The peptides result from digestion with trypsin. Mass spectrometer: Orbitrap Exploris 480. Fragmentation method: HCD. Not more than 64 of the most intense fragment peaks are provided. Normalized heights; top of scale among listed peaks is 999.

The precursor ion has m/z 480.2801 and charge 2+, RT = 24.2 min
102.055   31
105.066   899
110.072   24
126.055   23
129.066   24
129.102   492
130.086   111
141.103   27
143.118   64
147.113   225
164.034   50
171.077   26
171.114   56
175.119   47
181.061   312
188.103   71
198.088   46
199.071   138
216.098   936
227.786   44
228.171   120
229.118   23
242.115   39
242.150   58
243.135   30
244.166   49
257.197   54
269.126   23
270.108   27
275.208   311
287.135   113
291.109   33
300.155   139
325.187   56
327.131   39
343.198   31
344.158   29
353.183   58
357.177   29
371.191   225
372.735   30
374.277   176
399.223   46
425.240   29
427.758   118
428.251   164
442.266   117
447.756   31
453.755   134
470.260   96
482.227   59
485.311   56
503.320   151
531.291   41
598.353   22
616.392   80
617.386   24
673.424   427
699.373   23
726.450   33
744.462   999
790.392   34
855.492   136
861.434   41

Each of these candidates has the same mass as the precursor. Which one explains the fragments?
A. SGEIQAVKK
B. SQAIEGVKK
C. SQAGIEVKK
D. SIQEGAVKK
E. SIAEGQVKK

(C)
Totals of matched b and y ions: 3 for A, 8 for B, 10 for C, 3 for D and 3 for E.

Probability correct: 0.99
Fragment annotation:
102.055 imm(E)
129.066 int. AG
129.102 y1-H2O
130.086 y1-NH3
143.118 int. GI-CO
147.113 y1
171.114 int. GI
188.103 a2
198.088 b2-H2O
199.071 b2-NH3
216.098 b2
228.171 int. VK
229.118 int. EV
242.150 int. AGI
243.135 int. IE
257.197 y2-H2O
269.126 b3-H2O
270.108 b3-NH3
275.208 y2
287.135 b3
300.155 int. GIE
327.131 b4-NH3
344.158 b4
371.191 int. AGIE
372.735 y7²⁺
374.277 y3
399.223 int. GIEV
427.758 y8-H2O²⁺
428.251 y8-NH3²⁺
485.311 y4-H2O
503.320 y4
673.424 y6
726.450 y7-H2O
744.462 y7
855.492 y8-NH3